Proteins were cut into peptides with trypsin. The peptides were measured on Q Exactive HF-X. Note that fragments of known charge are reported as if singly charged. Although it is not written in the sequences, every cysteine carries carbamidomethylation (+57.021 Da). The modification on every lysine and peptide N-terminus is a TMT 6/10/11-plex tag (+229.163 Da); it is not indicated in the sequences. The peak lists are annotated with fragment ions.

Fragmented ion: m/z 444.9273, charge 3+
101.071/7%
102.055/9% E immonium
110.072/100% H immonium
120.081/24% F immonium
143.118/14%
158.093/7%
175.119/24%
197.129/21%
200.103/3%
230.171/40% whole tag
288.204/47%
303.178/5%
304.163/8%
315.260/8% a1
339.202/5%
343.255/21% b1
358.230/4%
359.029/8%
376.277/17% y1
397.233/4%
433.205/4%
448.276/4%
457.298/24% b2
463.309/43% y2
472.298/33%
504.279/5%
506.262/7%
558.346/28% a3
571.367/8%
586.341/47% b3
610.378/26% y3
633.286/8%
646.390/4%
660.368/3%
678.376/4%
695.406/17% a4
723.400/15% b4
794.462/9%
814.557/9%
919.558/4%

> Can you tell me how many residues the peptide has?
7 residues long.

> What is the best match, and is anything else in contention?
- LNEHFSK (prob. 99%)

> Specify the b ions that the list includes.
b1, b2, b3 and b4.

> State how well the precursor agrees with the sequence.
Calculated m/z 444.9274 implies an error of -0.2 ppm.

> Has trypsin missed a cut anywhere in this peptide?
There are none.

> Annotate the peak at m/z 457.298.
m/z 457.298 is labelled b2, which refers to the first 2 residues (LN), charge 1+.